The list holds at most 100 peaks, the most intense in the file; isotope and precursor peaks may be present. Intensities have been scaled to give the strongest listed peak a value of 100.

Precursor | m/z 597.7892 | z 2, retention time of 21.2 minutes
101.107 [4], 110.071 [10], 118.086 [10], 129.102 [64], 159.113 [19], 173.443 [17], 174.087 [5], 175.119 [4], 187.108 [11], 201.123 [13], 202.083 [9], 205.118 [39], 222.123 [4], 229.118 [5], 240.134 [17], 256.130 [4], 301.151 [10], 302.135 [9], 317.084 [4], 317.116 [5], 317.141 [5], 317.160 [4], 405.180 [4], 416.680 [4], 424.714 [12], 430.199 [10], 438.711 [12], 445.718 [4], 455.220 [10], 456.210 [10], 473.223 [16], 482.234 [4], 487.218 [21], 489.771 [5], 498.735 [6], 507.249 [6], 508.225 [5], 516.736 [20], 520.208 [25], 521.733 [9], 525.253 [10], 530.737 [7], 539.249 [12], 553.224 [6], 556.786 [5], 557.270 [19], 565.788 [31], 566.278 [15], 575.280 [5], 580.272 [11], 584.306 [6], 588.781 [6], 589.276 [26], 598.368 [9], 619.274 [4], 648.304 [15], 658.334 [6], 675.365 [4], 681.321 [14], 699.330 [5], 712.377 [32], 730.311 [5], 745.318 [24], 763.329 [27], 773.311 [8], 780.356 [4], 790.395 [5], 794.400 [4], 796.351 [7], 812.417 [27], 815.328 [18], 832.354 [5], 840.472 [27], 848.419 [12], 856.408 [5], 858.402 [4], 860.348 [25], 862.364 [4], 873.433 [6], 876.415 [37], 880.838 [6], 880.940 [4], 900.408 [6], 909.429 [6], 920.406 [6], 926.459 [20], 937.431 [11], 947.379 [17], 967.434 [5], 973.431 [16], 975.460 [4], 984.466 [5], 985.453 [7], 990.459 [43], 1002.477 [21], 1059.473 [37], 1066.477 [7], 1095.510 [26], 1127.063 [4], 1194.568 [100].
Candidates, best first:
* KEM[Oxidation]DKDLNSV (0.99)
Modified residues: oxidation on M3
Molecular formula: C48H83N13O20S
Mass error: +3.4 ppm
Backbone bonds with an ion: 9 of 9
Organism: Homo sapiens
Measured neutral mass: 1193.564 Da
Order not shown by the fragments: none
Identified fragments: 101.107 -> a1, 118.086 -> y1, 187.108 -> y2-H2O, 205.118 -> y2, 240.134 -> b2-H2O, 301.151 -> y3-H2O, 302.135 -> y3-NH3, 405.180 -> b3, 430.199 -> b7-NH3²⁺, 438.711 -> b7²⁺, 456.210 -> b4-CH4SO, 487.218 -> b8-NH3²⁺, 520.208 -> b4, 530.737 -> b9-NH3²⁺, 539.249 -> b9²⁺, 565.788 -> precursor-CH4SO²⁺, 584.306 -> b5-CH4SO, 588.781 -> precursor-H2O²⁺, 589.276 -> precursor-NH3²⁺, 648.304 -> b5, 675.365 -> y6, 699.330 -> b6-CH4SO, 745.318 -> b6-H2O, 763.329 -> b6, 790.395 -> y7, 812.417 -> b7-CH4SO, 848.419 -> a7, 858.402 -> b7-H2O, 873.433 -> y8-CH4SO, 876.415 -> b7, 920.406 -> y8-NH3, 926.459 -> b8-CH4SO, 937.431 -> y8, 973.431 -> b8-NH3, 990.459 -> b8, 1002.477 -> y9-CH4SO, 1059.473 -> b9-H2O, 1066.477 -> y9, 1194.568 -> precursor

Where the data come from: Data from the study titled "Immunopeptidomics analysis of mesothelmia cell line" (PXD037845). Sample origin: Homo sapiens. The workflow contained no protease digestion step. The mass spectrometer was Orbitrap Fusion.